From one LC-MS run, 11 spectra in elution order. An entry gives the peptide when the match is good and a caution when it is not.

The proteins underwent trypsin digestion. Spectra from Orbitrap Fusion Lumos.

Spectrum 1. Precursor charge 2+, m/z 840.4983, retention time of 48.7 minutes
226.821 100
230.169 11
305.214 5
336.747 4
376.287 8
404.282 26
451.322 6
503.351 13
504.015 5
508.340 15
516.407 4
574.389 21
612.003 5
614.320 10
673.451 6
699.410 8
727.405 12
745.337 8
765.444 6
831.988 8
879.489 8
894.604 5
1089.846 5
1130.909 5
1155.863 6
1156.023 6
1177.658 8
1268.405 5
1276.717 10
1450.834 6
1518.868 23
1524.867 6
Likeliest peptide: [+304.2071]-VVAVQNQQ[+0.9840]GK[+304.2071] (60%); [+304.2071]-VVAVQNQ[+0.9840]QGK[+304.2071] (35%)
Measured neutral mass: 1678.982 Da
What each peak is, taking the likeliest candidate: 305.214 [whole tag]; 376.287 [a1]; 404.282 [b1]; 451.322 [y1]; 503.351 [b2]; 508.340 [y2]; 574.389 [b3]; 673.451 [b4]; 765.444 [y4]; 831.988 [precursor-NH3 2+]; 879.489 [y5]; 1177.658 [y8]; 1276.717 [y9]

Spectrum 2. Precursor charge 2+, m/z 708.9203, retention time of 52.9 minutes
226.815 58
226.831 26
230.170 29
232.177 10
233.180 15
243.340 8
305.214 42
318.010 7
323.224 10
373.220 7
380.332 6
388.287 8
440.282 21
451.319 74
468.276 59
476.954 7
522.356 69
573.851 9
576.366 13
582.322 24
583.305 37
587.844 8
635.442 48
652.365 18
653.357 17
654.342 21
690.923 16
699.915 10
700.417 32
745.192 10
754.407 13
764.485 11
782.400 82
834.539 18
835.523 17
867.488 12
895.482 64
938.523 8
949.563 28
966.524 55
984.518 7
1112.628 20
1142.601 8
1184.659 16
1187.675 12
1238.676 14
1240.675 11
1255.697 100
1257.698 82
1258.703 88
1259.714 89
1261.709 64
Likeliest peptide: [+304.2071]-YNAQ[+0.9840]LAK[+304.2071] (80%); [+304.2071]-YN[+0.9840]AQLAK[+304.2071] (20%)
Measured neutral mass: 1415.826 Da
What each peak is, taking the likeliest candidate: 305.214 [whole tag]; 440.282 [a1]; 451.319 [y1]; 468.276 [b1]; 522.356 [y2]; 582.322 [b2]; 635.442 [y3]; 653.357 [b3]; 699.915 [precursor-H2O 2+]; 700.417 [precursor-NH3 2+]; 754.407 [a4]; 764.485 [y4]; 782.400 [b4]; 835.523 [y5]; 867.488 [a5]; 895.482 [b5]; 938.523 [a6]; 949.563 [y6]; 966.524 [b6]

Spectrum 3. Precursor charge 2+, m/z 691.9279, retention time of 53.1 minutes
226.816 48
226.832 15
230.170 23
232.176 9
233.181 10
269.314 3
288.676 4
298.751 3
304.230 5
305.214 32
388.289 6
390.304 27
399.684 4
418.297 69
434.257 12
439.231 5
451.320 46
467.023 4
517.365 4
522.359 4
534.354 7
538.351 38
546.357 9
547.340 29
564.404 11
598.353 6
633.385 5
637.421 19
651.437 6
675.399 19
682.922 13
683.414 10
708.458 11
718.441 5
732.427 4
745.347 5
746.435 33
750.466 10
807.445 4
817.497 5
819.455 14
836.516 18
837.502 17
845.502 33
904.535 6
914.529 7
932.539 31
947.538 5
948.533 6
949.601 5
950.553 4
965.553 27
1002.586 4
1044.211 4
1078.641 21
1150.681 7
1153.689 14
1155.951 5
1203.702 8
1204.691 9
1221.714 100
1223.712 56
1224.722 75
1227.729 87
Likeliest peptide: [+304.2071]-LQ[+0.9840]QAVSK[+304.2071] (50%); [+304.2071]-LQQ[+0.9840]AVSK[+304.2071] (50%)
Measured neutral mass: 1381.841 Da
What each peak is, taking the likeliest candidate: 305.214 [whole tag]; 390.304 [a1]; 418.297 [b1]; 451.320 [y1]; 538.351 [y2]; 547.340 [b2]; 637.421 [y3]; 675.399 [b3]; 682.922 [precursor-H2O 2+]; 683.414 [precursor-NH3 2+]; 708.458 [y4]; 718.441 [a4]; 746.435 [b4]; 836.516 [y5]; 845.502 [b5]; 904.535 [a6]; 914.529 [b6-H2O]; 932.539 [b6]; 947.538 [y6-H2O]; 948.533 [y6-NH3]; 965.553 [y6]

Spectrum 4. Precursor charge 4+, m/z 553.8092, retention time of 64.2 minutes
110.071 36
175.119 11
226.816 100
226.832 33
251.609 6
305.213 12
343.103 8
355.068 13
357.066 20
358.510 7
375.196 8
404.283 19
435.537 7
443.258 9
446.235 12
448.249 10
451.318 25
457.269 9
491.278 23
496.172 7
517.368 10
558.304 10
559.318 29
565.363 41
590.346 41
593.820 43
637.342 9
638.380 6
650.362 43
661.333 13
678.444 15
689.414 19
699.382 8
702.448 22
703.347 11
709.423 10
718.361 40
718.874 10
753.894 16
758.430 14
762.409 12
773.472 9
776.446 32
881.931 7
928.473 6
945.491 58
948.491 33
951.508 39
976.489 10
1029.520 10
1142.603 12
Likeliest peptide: [+304.2071]-GEVVSHIASDNVLGGK[+304.2071] and a sodium ion in place of a proton (+21.982 Da), position not fixed by the fragments (90%)
Measured neutral mass: 2211.208 Da
What each peak is: 110.071 [H immonium]; 305.213 [whole tag]; 448.249 [b6-H2O 2+]; 451.318 [y1]; 491.278 [b2]; 558.304 [y8 2+]; 565.363 [y3]; 590.346 [b3]; 593.820 [y9 2+]; 650.362 [y10 2+]; 661.333 [b10 2+]; 678.444 [y4]; 689.414 [b4]; 718.361 [b11 2+]; 753.894 [y12-NH3 2+]; 758.430 [b5-H2O]; 762.409 [y12 2+]; 776.446 [b5]

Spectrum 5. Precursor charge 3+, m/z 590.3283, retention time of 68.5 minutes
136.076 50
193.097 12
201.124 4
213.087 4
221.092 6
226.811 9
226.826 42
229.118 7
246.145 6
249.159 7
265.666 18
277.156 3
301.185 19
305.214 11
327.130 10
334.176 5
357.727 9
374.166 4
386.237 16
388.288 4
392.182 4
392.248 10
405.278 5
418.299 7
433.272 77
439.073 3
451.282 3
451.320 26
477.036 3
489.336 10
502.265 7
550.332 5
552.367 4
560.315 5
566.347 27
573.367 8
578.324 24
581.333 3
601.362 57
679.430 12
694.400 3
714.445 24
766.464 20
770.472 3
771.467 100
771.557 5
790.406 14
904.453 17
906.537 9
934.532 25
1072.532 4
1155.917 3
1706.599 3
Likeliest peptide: [+304.2071]-SWPDNVSLDK[+304.2071] (99%)
Measured neutral mass: 1767.963 Da | Stretches of unproven order: P3-D4
What each peak is: 305.214 [whole tag]; 327.130 [int(PDN)]; 392.248 [b1]; 433.272 [y5 2+]; 451.320 [y1]; 550.332 [a2]; 560.315 [b2-H2O]; 566.347 [y2]; 578.324 [b2]; 679.430 [y3]; 766.464 [y4]; 790.406 [b4]; 904.453 [b5]; 1072.532 [b7-H2O]

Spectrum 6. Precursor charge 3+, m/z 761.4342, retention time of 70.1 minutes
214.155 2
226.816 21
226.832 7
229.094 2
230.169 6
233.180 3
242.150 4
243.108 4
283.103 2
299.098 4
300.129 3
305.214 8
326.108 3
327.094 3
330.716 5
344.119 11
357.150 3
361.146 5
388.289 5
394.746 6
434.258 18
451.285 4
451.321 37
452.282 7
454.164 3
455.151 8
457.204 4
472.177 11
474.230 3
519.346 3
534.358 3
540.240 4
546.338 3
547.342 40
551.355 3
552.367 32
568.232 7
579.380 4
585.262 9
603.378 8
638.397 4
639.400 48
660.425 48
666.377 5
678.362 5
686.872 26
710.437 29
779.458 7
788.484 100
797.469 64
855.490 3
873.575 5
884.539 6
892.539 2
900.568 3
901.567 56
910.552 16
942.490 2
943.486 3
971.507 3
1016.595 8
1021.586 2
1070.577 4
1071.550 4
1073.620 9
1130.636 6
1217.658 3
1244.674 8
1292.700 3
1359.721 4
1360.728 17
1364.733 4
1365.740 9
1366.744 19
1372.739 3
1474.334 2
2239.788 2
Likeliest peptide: [+304.2071]-EILQIN[+0.9840]GGNQLSASTK[+304.2071] (99%)
Measured neutral mass: 2281.281 Da | Stretches of unproven order: none
What each peak is: 214.155 [int(LQ-CO)]; 229.094 [int(GGN)]; 242.150 [int(LQ)]; 243.108 [int(NQ)]; 300.129 [int(GNQ)]; 305.214 [whole tag]; 344.119 [int(N[+0.9840]GGN)]; 357.150 [int(GGNQ)]; 434.258 [b1]; 451.321 [y1]; 519.346 [a2]; 534.358 [y2-H2O]; 547.342 [b2]; 552.367 [y2]; 639.400 [y3]; 660.425 [b3]; 710.437 [y4]; 779.458 [y5-H2O]; 788.484 [b4]; 797.469 [y5]; 873.575 [a5]; 884.539 [b5-NH3]; 892.539 [y6-H2O]; 901.567 [b5]; 910.552 [y6]; 1016.595 [b6]; 1021.586 [y7-NH3]; 1073.620 [b7]; 1130.636 [b8]; 1244.674 [b9]; 1372.739 [b10]

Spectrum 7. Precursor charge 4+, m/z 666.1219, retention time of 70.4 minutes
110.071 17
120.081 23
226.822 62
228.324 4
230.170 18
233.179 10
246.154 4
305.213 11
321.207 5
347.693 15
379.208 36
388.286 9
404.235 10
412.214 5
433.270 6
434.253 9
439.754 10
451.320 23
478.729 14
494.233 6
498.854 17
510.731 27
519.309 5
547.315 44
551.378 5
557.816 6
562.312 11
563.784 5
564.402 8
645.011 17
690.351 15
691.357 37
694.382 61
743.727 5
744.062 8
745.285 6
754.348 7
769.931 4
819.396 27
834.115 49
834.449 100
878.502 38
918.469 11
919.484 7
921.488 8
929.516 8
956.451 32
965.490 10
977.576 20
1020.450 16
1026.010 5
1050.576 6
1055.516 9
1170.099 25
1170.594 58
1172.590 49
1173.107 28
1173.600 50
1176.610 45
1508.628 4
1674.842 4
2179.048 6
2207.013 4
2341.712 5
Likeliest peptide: [+304.2071]-EGAELAFTYQNDK[+304.2071]LK[+304.2071] and a sodium ion in place of a proton (+21.982 Da), position not fixed by the fragments (90%)
Measured neutral mass: 2660.458 Da
What each peak is: 120.081 [F immonium]; 305.213 [whole tag]; 434.253 [b1]; 451.320 [y1]; 498.854 [y3 2+]; 547.315 [y8 3+]; 562.312 [b3]; 564.402 [y2]; 691.357 [b4]; 769.931 [y7 2+]; 929.516 [y10 2+]; 1050.576 [y12 2+]

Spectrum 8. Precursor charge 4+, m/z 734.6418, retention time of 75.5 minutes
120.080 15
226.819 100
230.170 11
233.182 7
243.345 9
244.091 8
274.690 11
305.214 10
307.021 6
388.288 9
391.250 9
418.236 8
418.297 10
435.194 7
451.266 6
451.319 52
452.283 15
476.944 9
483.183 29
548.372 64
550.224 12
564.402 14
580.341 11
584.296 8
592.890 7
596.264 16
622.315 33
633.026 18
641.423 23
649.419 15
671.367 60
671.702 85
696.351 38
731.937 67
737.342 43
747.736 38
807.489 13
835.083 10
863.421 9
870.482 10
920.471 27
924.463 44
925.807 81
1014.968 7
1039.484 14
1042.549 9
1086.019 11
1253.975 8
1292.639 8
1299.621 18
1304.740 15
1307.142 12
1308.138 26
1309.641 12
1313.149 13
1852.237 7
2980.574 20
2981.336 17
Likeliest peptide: [+304.2071]-FEDLDDRYDLRPSAW[+3.9949]VTPK[+304.2071] (85%)
Measured neutral mass: 2934.538 Da | Stretches of unproven order: E2-D3, L4-D5, R7-D9, L10-P12, S13-V16
What each peak is: 120.080 [F immonium]; 274.690 [y2 2+]; 305.214 [whole tag]; 451.319 [y1]; 452.283 [b1]; 548.372 [y2]; 550.224 [int(DDRY)]; 633.026 [y13 3+]; 649.419 [y3]; 671.367 [y14 3+]; 671.702 [y14 3+ isotope]; 696.351 [b3]; 731.937 [y10 2+]; 737.342 [b9 2+]; 863.421 [b11-NH3 2+]; 920.471 [b12 2+]; 924.463 [b5]; 1039.484 [b6]; 1086.019 [b15-NH3 2+]

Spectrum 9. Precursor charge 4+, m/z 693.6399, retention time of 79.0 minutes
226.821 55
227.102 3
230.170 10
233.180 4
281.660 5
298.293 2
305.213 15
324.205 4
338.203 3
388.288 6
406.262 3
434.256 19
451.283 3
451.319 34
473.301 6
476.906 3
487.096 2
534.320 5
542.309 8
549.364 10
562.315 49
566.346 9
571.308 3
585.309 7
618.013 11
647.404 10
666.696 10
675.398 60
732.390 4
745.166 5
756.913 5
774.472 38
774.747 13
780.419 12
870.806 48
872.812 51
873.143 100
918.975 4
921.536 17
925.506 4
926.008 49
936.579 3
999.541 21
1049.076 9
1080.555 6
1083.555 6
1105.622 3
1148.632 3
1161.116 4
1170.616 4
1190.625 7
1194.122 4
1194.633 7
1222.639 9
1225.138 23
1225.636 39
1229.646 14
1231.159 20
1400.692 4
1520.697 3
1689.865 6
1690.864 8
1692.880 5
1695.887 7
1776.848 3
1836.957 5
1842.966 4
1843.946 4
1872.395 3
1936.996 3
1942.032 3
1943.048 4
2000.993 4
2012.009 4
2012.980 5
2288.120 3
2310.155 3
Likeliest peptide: [+304.2071]-EQIVFPEINYDK[+304.2071]VDK[+304.2071] plus a sodium ion in place of a proton (+21.982 Da), site not determined (90%)
Measured neutral mass: 2770.530 Da
What each peak is: 305.213 [whole tag]; 324.205 [y3-H2O 2+]; 406.262 [a1]; 434.256 [b1]; 451.319 [y1]; 534.320 [a2]; 549.364 [y4 2+]; 562.315 [b2]; 566.346 [y2]; 647.404 [a3]; 666.696 [y11 3+]; 675.398 [b3]; 774.472 [b4]; 921.536 [b5]; 926.008 [y10 2+]; 999.541 [y11 2+]; 1049.076 [y12 2+]; 1105.622 [y13 2+]; 1161.116 [b14 2+]

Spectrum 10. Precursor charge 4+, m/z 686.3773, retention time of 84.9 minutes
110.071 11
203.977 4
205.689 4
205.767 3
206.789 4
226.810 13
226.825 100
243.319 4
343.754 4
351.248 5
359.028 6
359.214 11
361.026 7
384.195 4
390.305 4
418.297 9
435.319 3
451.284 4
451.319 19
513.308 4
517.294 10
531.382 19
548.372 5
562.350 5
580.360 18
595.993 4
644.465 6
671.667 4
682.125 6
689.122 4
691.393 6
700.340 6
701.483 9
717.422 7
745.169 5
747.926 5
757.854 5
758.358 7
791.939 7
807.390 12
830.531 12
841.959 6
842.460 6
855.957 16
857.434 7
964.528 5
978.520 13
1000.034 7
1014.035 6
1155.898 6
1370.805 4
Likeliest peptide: [+304.2071]-ILIGEVTVVDESEPFAHEK[+304.2071], carrying a sodium ion in place of a proton (+21.982 Da) at an undetermined site (90%)
Measured neutral mass: 2741.480 Da
What each peak is: 110.071 [H immonium]; 359.214 [y3 2+]; 390.305 [a1]; 418.297 [b1]; 451.319 [y1]; 531.382 [b2]; 562.350 [y2-H2O]; 580.360 [y2]; 644.465 [b3]; 682.125 [precursor-NH3 4+]; 700.340 [y9 2+]; 701.483 [b4]; 717.422 [y3]; 757.854 [y10 2+]; 758.358 [y10 2+ isotope]; 807.390 [y11 2+]; 830.531 [b5]

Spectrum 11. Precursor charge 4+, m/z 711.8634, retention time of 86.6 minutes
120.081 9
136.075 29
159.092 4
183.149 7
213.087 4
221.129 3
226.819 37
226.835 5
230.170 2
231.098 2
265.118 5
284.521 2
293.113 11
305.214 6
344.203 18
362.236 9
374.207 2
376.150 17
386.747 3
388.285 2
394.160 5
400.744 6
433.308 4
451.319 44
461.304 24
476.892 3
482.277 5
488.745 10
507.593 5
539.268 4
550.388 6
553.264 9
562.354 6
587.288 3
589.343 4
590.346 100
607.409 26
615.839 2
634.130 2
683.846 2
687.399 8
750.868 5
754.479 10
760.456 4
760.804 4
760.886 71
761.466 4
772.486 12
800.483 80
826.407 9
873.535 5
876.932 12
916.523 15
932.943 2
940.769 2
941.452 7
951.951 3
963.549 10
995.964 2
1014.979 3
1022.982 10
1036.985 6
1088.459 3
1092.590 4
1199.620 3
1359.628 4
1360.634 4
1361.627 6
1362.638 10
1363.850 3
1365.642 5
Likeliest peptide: [+304.2071]-GVEPIYETMPGWSESTFGVK[+304.2071] + a sodium ion in place of a proton (+21.982 Da) (site open) (90%)
Measured neutral mass: 2843.424 Da
What each peak is: 120.081 [F immonium]; 136.075 [Y immonium]; 159.092 [W immonium]; 213.087 [int(ET-H2O)]; 231.098 [int(ET)]; 265.118 [int(YE-CO)]; 293.113 [int(YE)]; 305.214 [whole tag]; 362.236 [b1]; 374.207 [int(PIY)]; 376.150 [int(YET-H2O)]; 394.160 [int(YET)]; 433.308 [a2]; 451.319 [y1]; 461.304 [b2]; 550.388 [y2]; 562.354 [a3]; 590.346 [b3]; 607.409 [y3]; 683.846 [y9 2+]; 687.399 [b4]; 754.479 [y4]; 760.886 [y11 2+]; 772.486 [a5]; 800.483 [b5]; 826.407 [y12 2+]; 876.932 [y13 2+]; 932.943 [y14-NH3 2+]; 941.452 [y14 2+]; 963.549 [b6]; 1022.982 [y15 2+]; 1092.590 [b7]